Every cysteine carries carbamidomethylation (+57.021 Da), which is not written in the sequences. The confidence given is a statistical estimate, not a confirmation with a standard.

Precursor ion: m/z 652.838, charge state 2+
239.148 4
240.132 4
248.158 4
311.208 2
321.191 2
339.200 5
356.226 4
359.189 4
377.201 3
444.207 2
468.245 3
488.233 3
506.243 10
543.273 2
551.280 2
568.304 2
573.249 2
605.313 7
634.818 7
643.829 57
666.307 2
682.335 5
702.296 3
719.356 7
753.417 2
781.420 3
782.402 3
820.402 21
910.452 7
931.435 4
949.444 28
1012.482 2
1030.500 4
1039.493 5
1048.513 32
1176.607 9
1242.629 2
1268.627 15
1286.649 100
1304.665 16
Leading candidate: QKVETNVEETK 0.99
Explained intensity: 63%
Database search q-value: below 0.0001
Measured neutral mass: 1303.661 Da
Stretches of unproven order: T10-K11
Assignments:
248.158,y2
377.201,y3
506.243,y4
605.313,y5
719.356,y6
820.402,y7
949.444,y8
1048.513,y9
1176.607,y10
356.226,b3
359.189,y3-H2O
488.233,y4-H2O
931.435,y8-H2O
1030.500,y9-H2O
239.148,b2-H2O
240.132,b2-NH3
339.200,b3-NH3
468.245,b4-NH3
568.304,b5-H2O
781.420,b7-H2O
782.402,b7-NH3
910.452,b8-H2O
1039.493,b9-H2O
643.829,parent-H2O(2+)
1304.665,parent
444.207,int VETN

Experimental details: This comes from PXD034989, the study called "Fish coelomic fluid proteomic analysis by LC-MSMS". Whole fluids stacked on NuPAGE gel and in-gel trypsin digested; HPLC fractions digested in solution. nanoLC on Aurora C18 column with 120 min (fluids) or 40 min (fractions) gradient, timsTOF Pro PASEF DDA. The enzyme used for digestion was trypsin. Instrument for these spectra: timsTOF Pro.